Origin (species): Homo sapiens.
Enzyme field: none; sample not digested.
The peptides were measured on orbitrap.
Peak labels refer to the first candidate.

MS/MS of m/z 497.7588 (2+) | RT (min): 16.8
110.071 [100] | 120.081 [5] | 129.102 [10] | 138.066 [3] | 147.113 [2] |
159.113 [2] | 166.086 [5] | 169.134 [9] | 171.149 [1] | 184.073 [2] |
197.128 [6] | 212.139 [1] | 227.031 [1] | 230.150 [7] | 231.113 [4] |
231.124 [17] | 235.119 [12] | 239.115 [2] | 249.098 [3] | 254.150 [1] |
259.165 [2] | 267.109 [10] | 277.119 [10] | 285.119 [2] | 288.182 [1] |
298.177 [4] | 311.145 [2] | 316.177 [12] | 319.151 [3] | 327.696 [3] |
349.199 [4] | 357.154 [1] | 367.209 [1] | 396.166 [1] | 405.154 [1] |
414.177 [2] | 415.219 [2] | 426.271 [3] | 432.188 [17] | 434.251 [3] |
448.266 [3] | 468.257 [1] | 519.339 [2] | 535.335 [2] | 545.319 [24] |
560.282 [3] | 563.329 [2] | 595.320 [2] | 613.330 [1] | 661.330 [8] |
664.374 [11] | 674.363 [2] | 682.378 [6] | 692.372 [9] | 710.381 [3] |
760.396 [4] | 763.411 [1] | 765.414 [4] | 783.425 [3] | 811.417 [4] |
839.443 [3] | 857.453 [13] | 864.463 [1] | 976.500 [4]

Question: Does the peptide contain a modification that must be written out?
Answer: No, none.

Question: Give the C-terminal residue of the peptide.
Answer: F = phenylalanine.

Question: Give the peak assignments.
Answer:
  166.086 y1
  432.188 y3
  560.282 y4
  661.330 y5
  760.396 y6
  857.453 y7
  235.119 b2
  563.329 b5
  415.219 b7 2+
  277.119 y2-H2O
  414.177 y3-H2O
  839.443 y7-H2O
  316.177 b3-H2O
  545.319 b5-H2O
  682.378 b6-H2O
  811.417 b7-H2O
  535.335 a5
  169.134 int PV-CO
  197.128 int PV
  212.139 int TK-H2O
  230.150 int TK
  239.115 int HE-CO
  249.098 int HE-H2O
  267.109 int HE
  298.177 int PVT
  349.199 int TKH-H2O
  367.209 int TKH
  426.271 int PVTK
  692.372 int PVTKHE
  110.071 immonium H
  120.081 immonium F

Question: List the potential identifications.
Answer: HPVTKHEF
Conf.: 99%
Next best: nothing close

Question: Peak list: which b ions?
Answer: b2, b5 and b7.

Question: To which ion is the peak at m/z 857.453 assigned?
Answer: The ion observed at m/z 857.453 is y7. It represents the last 7 residues (PVTKHEF), charge 1+.